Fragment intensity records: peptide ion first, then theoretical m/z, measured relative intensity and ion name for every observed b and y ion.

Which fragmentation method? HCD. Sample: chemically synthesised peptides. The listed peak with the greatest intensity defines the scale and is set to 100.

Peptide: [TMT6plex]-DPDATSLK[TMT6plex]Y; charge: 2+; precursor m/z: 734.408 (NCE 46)
345.197 100 b1
442.250 5 b2
539.339 20 y2
557.277 67 b3
628.314 17 b4
652.423 9 y3
729.362 10 b5
739.455 8 y4
816.394 11 b6
840.503 4 y5
911.540 6 y6
929.478 2 b7
1123.620 2 y8

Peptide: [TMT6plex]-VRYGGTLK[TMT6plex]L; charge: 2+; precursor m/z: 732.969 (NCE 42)
329.239 100 b1
432.250 5 b6^2
485.340 68 b2
488.793 5 b7^2
489.360 71 y2
568.853 11 y8^2
602.444 21 y3
648.403 8 b3
667.421 27 b8^2
703.492 10 y4
760.513 15 y5
762.446 5 b5
817.534 37 y6
863.494 10 b6
976.578 29 b7
980.598 37 y7
1136.699 11 y8

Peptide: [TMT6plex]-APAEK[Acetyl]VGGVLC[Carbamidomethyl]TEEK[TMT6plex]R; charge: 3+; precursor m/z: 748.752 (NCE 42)
175.119 34 y1
266.692 21 y2^2
301.207 100 b1
331.213 9 y3^2
384.726 20 b5^2
398.260 6 b2
434.260 2 b6^2
446.258 4 y5^2
462.771 4 b7^2
526.274 7 y6^2
532.377 21 y2
582.816 9 y7^2
597.358 6 b10^2
598.340 35 b4
632.350 3 y8^2
660.861 7 y9^2
661.419 7 y3
689.372 17 y10^2
738.906 8 y11^2
768.445 36 b5
790.462 4 y4
823.958 5 y12^2
867.514 9 b6
888.480 6 y13^2
891.510 8 y5
923.998 4 y14^2
924.535 8 b7
972.525 17 y15^2
981.557 15 b8
1051.540 9 y6
1080.625 5 b9
1164.624 15 y7
1263.693 4 y8
1320.714 8 y9
1377.736 25 y10
1476.804 10 y11
1646.910 3 y12

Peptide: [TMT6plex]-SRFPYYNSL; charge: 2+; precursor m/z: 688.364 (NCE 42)
132.102 67 y1
219.134 94 y2
317.202 28 b1
333.177 6 y3
359.216 61 b4^2
440.748 100 b5^2
473.303 89 b2
522.279 56 b6^2
579.301 89 b7^2
620.372 28 b3
622.817 11 b8^2
717.424 17 b4
756.356 22 y6
880.488 56 b5
903.425 11 y7
1043.551 28 b6
1059.526 11 y8
1157.594 11 b7

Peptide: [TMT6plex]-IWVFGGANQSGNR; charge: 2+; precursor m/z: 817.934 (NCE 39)
175.119 30 y1
289.162 4 y2
343.254 100 b1
346.183 6 y3
433.215 11 y4
529.334 59 b2
561.274 5 y5
628.402 35 b3
675.317 5 y6
746.354 3 y7
775.470 11 b4
803.375 7 y8
832.492 9 b5
860.397 24 y9
889.513 15 b6
960.550 8 b7
1007.465 37 y10
1074.593 6 b8
1106.534 26 y11
1202.652 1 b9
1292.613 39 y12

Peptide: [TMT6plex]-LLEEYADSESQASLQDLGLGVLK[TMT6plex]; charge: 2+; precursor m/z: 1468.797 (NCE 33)
343.254 36 b1
376.276 99 y1
456.338 29 b2
489.360 69 y2
585.381 41 b3
588.428 19 y3
645.450 83 y4
686.424 7 y11^2
714.424 56 b4
758.534 21 y5
815.555 82 y6
877.487 41 b5
928.639 85 y7
948.524 35 b6
1043.666 39 y8
1063.551 100 b7
1150.583 11 b8
1171.725 28 y9
1279.625 31 b9
1284.809 14 y10
1366.658 11 b10
1371.841 23 y11
1442.878 18 y12
1494.716 15 b11
1565.753 19 b12
1570.937 4 y13
1652.785 6 b13
1657.969 10 y14
1874.043 10 y16
1893.928 4 b15

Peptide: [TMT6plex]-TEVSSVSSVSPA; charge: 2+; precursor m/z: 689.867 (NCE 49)
187.108 100 y2
274.140 11 y3
331.218 18 b1
460.260 61 b2
559.329 27 b3
646.361 30 b4
733.393 35 b5
832.461 8 b6
919.493 7 b7

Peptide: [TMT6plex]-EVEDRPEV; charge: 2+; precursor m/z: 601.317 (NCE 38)
118.086 8 y1
344.182 43 y3
359.213 43 b1
429.730 100 b5^2
458.281 30 b2
500.283 59 y4
542.777 26 b7^2
615.310 36 y5
702.351 74 b4
744.352 11 y6
843.421 20 y7

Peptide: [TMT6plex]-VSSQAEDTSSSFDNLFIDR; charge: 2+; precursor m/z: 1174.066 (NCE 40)
175.119 100 y1
290.146 8 y2
329.239 57 b1
403.230 7 y3
416.271 20 b2
503.303 21 b3
550.298 13 y4
631.361 30 b4
663.382 12 y5
702.398 18 b5
777.425 78 y6
831.441 17 b6
892.452 5 y7
946.468 40 b7
1039.521 7 y8
1047.516 10 b8
1134.548 9 b9
1213.585 8 y10
1300.617 8 y11
1401.664 27 y12
1516.691 7 y13
1570.707 6 b13
1716.771 5 y15

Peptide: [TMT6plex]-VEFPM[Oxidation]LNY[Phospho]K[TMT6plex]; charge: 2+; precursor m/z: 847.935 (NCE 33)
329.239 57 b1
376.276 24 y1
458.281 100 b2
545.764 14 y6^2
605.350 85 b3
619.305 14 y2
702.402 5 b4
733.348 18 y3
846.432 16 y4
849.438 5 b5
962.522 3 b6
993.468 3 y5
1076.565 3 b7
1090.521 26 y6
1237.589 8 y7
1319.594 2 b8
1366.632 4 y8

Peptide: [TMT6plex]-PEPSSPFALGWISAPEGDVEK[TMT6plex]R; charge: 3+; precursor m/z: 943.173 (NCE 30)
175.119 48 y1
266.692 21 y2^2
331.213 8 y3^2
380.748 44 y4^2
456.266 92 b2
466.772 25 y6^2
532.377 28 y2
553.318 6 b3
579.819 85 y8^2
615.338 21 y9^2
640.350 23 b4
658.854 25 y10^2
661.419 6 y3
715.396 22 y11^2
727.382 100 b5
760.488 41 y4
808.436 10 y12^2
836.946 15 y13^2
893.488 9 y14^2
932.536 27 y6

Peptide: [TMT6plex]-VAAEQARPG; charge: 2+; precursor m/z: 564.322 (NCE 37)
173.092 46 y2
329.193 4 y3
329.239 37 b1
400.276 23 b2
471.313 38 b3
478.280 93 b7^2
528.289 22 y5
600.355 61 b4
657.331 9 y6
728.414 47 b5
799.406 100 y8

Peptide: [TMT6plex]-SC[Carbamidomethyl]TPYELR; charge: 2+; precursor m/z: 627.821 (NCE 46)
175.119 100 y1
288.203 51 y2
317.202 23 b1
417.246 5 y3
477.233 41 b2
578.281 69 b3
675.333 1 b4
677.362 18 y5
778.409 3 y6
838.397 11 b5
938.440 2 y7
967.439 5 b6

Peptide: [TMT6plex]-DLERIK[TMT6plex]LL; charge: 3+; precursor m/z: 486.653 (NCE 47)
132.102 7 y1
245.186 5 y2
345.197 100 b1
358.268 2 y4^2
372.216 22 b4^2
428.758 3 b5^2
436.318 7 y5^2
458.281 54 b2
500.839 14 y6^2
557.381 15 y7^2
587.324 39 b3
602.444 22 y3
715.528 7 y4
743.425 1 b4
856.509 10 b5